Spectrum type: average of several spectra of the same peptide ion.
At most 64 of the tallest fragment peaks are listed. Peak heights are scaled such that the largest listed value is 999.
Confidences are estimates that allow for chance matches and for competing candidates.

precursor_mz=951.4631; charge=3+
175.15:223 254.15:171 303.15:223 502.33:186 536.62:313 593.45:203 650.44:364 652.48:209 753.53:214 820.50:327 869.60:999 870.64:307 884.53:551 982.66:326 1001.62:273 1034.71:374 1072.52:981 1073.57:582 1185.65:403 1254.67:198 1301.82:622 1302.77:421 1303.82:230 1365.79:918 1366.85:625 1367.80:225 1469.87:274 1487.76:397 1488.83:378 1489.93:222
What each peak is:
y5+	650.44
y7+	884.53
y12+	1365.79
b10+	1001.62
b11+	1072.52
b12+	1185.65
b12++	593.45
b15+	1487.76
a8+	753.53
b11+ 13C	1073.57
y12+ 13C	1366.85
b15+ 13C	1488.83
Proposed peptide: THAEDGGLYGAIC[Carbamidomethyl]AAPAVTLAYWGM[Oxidation]LK
Confidence in the match: 55%
Next best: THAEDGGLYGAIC[Carbamidomethyl]AAPAVTLAYW[Oxidation]GMLK - 5%
The doubt is over which residue is modified.

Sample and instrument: Sample species: Zea mays. Method used for fragmentation: HCD. Fragment tolerance: 0.5 m/z.